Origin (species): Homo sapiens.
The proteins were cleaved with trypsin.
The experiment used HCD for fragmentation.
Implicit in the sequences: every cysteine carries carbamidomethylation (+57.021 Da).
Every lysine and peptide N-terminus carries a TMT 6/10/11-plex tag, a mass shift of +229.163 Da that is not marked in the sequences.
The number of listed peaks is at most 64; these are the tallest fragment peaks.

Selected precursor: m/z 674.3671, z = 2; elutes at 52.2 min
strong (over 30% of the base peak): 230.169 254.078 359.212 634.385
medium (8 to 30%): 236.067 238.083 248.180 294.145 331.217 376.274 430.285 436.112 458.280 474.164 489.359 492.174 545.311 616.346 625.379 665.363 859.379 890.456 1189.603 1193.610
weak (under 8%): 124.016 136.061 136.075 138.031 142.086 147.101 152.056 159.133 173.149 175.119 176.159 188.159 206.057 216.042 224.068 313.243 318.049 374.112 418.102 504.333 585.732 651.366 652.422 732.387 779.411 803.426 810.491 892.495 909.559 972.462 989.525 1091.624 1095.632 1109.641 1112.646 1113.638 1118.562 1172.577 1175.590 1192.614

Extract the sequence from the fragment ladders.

Precursor record: m/z 674.3671 | charge 2+ | neutral mass 1346.720 Da.

y series, C-terminal residue first, counted from water plus a proton (19.018):
y1 376.274: +357.256 = K(+229.16)
y2 489.359: +113.085 = L/I
y3 732.387: +243.028 = Y(+79.97)
y4 803.426: +71.039 = A
y5 890.456: +87.030 = S
y6 989.525: +99.069 = V
Mass difference, last y ion to MH+: 358.20 = E with the terminal +229.16

The b series goes from the N-terminus, and its starting value is a proton (1.007):
b1 359.212: +358.205 = E with the terminal +229.16
b2 458.280: +99.068 = V
b3 545.311: +87.031 = S
b4 616.346: +71.035 = A
b5 859.379: +243.033 = Y(+79.97)
b6 972.462: +113.083 = L/I
From the last b ion to the whole peptide (MH+ - H2O): 357.25 = K(+229.16)

Sequence matched: EVSAY(ph)IK (theoretical mass 1346.725 Da). The ladders do not distinguish L from I.

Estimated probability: 99%
Fragment annotation: 230.17 = whole tag, 359.21 = b1, 376.27 = y1, 625.38 = precursor-H3PO4++, 665.36 = precursor-H2O++, 458.28 = b2, 890.46 = y5, 545.31 = b3, 331.22 = a1, 859.38 = b5, 430.29 = a2, 616.35 = b4, 489.36 = y2, 989.53 = y6, 803.43 = y4, 972.46 = b6, 732.39 = y3, 216.04 = immonium Y(ph), 136.08 = immonium Y